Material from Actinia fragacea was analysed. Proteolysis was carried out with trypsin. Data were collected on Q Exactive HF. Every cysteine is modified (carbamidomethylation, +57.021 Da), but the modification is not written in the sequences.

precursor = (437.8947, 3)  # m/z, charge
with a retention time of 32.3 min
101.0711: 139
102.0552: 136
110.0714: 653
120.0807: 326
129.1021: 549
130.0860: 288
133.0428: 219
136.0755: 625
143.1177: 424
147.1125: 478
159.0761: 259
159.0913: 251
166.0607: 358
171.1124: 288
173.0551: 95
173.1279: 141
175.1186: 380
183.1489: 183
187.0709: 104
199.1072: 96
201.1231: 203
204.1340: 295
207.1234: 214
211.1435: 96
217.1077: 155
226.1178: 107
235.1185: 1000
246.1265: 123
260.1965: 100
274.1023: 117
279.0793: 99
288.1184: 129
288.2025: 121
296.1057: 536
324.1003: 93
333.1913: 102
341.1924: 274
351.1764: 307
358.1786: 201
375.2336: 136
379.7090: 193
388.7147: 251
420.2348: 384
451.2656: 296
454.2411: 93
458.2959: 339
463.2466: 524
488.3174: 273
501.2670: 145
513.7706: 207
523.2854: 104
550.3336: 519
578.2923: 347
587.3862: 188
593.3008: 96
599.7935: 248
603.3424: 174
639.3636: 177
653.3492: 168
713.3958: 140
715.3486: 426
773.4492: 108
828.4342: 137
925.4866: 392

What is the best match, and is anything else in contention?
LGDTPLHSASWK
Chance of being right: 99%

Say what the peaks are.
110.0714 imm. H, 129.1021 y1-H2O, 130.0860 y1-NH3, 143.1177 a2, 147.1125 y1, 159.0913 imm. W, 171.1124 b2, 274.1023 int(GDT), 333.1913 y2, 358.1786 y6 2+, 454.2411 y8-H2O 2+, 463.2466 y8 2+, 513.7706 y9 2+, 578.2923 y5, 593.3008 int(PLHSAS), 599.7935 y11 2+, 715.3486 y6, 828.4342 y7, 925.4866 y8

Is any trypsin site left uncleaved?
No missed sites.

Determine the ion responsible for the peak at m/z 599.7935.
m/z 599.7935 is y11 2+: the last 11 residues (GDTPLHSASWK), charge 2+.